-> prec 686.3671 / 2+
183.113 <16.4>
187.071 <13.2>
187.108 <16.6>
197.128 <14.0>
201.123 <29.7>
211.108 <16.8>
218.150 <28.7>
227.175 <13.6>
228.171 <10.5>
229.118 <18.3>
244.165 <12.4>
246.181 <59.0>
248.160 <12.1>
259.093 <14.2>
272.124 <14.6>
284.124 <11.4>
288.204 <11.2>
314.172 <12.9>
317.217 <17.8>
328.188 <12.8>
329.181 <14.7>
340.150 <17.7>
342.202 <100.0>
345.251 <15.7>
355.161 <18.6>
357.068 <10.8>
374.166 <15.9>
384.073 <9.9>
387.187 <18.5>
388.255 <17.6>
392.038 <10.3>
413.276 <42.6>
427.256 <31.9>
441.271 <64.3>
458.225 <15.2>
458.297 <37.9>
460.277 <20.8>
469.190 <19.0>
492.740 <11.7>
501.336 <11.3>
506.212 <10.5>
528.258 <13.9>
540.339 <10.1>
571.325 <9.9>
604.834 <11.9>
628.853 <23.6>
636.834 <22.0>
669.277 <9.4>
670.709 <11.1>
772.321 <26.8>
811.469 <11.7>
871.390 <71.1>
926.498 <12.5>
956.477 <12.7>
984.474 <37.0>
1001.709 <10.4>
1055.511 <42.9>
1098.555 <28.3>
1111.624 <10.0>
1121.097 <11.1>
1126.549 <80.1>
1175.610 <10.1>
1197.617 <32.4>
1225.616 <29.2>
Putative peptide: DAANRDEVIAAVK
Estimated confidence: 99%
Other contenders: nothing close
Molecular formula: C57H98N18O21
Protein match: Exopolyphosphatase, putative (CT0099, Q8KG69)
Location: 103-115
Organism: Chlorobaculum tepidum
Neutral mass: 1370.720 Da
Fragment matches:
y2: 246.18
y3: 317.22
y4: 388.26
y5: 501.34
y12++: 628.85
b2: 187.07
b7: 772.32
b8: 871.39
b9: 984.47
b9++: 492.74
b10: 1055.51
b11: 1126.55
b12: 1225.62
y2-H2O: 228.17
a9: 956.48
a11: 1098.56
a12: 1197.62
internal EVI: 342.20

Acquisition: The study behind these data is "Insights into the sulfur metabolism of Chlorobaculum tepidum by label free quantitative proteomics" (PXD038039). Species: Chlorobaculum tepidum TLS. The protease here was trypsin. Precursors were fragmented using HCD.